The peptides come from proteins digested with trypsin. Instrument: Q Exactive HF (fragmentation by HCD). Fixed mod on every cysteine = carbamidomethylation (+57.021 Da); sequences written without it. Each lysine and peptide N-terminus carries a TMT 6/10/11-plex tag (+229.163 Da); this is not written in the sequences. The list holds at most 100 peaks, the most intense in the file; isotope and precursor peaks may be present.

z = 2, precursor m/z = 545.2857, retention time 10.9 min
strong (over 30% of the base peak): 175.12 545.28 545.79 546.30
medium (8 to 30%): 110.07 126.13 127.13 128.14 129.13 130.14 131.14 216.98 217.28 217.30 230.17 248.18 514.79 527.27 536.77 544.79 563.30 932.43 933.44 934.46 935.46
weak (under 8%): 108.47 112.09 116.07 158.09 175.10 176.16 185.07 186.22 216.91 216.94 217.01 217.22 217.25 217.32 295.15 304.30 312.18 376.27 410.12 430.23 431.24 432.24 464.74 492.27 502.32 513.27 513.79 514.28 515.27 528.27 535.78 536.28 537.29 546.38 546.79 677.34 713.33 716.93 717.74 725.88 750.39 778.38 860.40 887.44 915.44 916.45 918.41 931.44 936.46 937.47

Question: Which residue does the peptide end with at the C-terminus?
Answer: Arginine, symbol R.

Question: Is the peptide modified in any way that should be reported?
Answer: The answer is no.

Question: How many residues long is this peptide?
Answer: 7 residues long.

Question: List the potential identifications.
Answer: FADNTHR, probability 0.95

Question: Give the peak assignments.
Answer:
175.12	y1
312.18	y2
527.27	y4
713.33	y6
563.30	b3
677.34	b4
778.38	b5
915.44	b6
158.09	y1-NH3
295.15	y2-NH3
536.28	prec-H2O²⁺
536.77	prec-NH3²⁺
545.28	prec²⁺
110.07	imm H
112.09	imm R-NH3
230.17	whole tag
126.13	reporter
127.13	reporter
128.14	reporter
129.13	reporter
130.14	reporter
131.14	reporter
528.27	y4 isotope
545.79	prec²⁺ isotope
916.45	b6 isotope